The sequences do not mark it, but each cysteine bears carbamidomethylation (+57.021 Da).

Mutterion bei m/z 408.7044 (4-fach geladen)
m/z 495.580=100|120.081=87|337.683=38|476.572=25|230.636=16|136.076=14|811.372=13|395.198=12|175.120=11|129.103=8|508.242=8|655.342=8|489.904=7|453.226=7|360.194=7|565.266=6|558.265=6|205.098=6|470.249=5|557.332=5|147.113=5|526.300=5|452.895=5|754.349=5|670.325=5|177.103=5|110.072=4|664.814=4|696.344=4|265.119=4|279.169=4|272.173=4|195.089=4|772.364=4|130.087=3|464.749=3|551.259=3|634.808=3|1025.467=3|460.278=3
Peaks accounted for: y1 +R at 175.120 | y3++ +RE at 230.636 | y5++ +VD at 337.683 | y6++ +D at 395.198 | y8++ +PE at 508.242 | y9++ +N at 565.266 | y11+++ +AR at 452.895 | y12+++ +A at 476.572 | y13+++ +G at 495.580 | b2 +FG at 205.098 | y4-NH3 at 558.265 | y6-NH3 at 772.364 | y10-NH3++ at 634.808 | y11-NH3++ at 670.325 | a2 at 177.103 | immonium F at 120.081 | y11+++ 13C at 453.226
Best candidate: FGAARNPEDVDRER, 99%
PTMs: none
Molecular formula: C67H106N24O24
Calculated mass: 1630.7812 Da
Bond coverage: 9 of 13
Protein match: Casein kinase I isoform epsilon (CSNK1E, P49674)
Location: 295-308
Observed mass: 1630.788 Da
Order not shown by the fragments: A4-R5, P7-E8, V10-D11, R12-E13

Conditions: Source species: Homo sapiens. Protease used: trypsin. Fragmentation used: HCD.